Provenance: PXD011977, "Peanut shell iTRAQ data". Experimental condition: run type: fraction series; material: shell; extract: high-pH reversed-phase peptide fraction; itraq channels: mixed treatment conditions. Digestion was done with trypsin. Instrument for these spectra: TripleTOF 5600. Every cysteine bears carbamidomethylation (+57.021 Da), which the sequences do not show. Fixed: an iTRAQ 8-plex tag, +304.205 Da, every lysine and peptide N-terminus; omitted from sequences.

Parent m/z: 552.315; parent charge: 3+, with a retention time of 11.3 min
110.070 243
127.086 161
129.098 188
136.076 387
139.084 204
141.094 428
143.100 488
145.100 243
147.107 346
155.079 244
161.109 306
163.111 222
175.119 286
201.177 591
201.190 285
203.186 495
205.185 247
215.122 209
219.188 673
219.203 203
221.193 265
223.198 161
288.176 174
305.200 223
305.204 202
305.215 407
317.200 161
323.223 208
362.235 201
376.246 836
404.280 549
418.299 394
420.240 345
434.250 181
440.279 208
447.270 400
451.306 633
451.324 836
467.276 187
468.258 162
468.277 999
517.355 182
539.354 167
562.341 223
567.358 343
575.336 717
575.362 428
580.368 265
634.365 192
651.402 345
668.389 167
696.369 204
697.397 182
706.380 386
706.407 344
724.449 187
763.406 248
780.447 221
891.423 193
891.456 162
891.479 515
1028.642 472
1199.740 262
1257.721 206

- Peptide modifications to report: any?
  No modification to report.

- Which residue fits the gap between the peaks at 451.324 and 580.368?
  Spacing 129.044 -> glutamate (E), residue mass 129.043.

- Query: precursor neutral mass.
  It comes to 1653.923 Da, via (m/z − 1.00728) × 3.

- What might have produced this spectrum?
  AAQMGQIAEK
Confidence: 99%
Alternative assignments: none close

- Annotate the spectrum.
  451.324  y1
376.246  b1
575.336  b3
706.380  b4
651.402  y3
580.368  y2
763.406  b5
562.341  y2-H2O
634.365  y3-NH3
891.456  b6
317.200  y3-H2O²⁺

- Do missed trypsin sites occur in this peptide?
  No, none.

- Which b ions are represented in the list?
  b1, b3, b4, b5 and b6.

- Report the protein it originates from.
  Double-stranded DNA-binding protein (B4UW59), residues 84 to 93 (other genes whose proteins hold it: 2).

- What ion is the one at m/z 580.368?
  The peak at m/z 580.368 is assigned to y2, which represents the last 2 residues (EK), charge 1+.